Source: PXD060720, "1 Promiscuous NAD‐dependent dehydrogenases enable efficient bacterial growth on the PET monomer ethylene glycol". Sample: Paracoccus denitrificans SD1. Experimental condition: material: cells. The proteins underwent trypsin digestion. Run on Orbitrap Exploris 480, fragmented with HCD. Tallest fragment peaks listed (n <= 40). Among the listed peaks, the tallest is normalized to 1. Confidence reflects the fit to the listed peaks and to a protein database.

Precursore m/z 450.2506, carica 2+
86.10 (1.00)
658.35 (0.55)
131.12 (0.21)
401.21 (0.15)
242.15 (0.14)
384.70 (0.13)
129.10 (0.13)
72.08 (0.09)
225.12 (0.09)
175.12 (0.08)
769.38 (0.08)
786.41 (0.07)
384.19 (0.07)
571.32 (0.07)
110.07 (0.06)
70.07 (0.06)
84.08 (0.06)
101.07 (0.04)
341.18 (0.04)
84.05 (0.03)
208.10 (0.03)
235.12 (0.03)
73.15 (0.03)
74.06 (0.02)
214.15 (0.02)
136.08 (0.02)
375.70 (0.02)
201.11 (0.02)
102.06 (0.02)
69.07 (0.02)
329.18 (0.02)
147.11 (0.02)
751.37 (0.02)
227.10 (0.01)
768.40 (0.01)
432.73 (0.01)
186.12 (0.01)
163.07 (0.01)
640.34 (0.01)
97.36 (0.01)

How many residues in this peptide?
Peptide length = 8 residues.

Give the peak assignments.
175.12 [y1]; 401.21 [y3]; 571.32 [y5]; 658.35 [y6]; 786.41 [y7]; 242.15 [b2]; 329.18 [b3]; 384.19 [y3-NH3]; 640.34 [y6-H2O]; 768.40 [y7-H2O]; 769.38 [y7-NH3]; 384.70 [y7-H2O^2]; 225.12 [b2-NH3]; 214.15 [a2]; 227.10 [int. PE]; 70.07 [Imm-P]; 84.05 [Imm-E-H2O]; 86.10 [Imm-L/I]; 101.07 [Imm-Q]; 102.06 [Imm-E]

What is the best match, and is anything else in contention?
IQSGLPER
Match probability: 99%
Competing matches: none